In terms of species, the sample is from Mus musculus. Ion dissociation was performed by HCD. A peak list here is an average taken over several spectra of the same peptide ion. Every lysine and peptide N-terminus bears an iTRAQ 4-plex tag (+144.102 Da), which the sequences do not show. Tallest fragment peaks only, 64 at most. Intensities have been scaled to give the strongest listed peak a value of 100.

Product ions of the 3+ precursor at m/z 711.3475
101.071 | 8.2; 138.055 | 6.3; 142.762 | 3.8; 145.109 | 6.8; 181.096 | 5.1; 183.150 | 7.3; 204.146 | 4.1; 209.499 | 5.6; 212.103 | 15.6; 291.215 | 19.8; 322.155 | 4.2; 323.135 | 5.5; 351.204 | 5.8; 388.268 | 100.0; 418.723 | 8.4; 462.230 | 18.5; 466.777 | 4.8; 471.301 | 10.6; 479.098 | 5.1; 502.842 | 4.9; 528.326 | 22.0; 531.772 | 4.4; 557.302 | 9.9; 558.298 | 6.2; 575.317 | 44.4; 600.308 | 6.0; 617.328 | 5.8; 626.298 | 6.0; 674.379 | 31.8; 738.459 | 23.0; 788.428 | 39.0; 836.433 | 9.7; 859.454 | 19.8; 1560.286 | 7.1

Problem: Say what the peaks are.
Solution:
mz,ion
291.215,y1
388.268,y2
626.298,y4
836.433,y6
418.723,y6^2
462.230,b3
575.317,b4
674.379,b5
788.428,b6
859.454,b7
471.301,y3-98
528.326,y4-98
738.459,y6-98
557.302,b4-18
204.146,a1
101.071,immonium Q
145.109,cleaved tag
558.298,b4-18 13C

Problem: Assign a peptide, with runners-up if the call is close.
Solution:
#1 SETLVNAQQT(ph)PLGT(ph)PK (0.99)

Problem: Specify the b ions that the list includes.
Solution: b3, b4, b5, b6 and b7.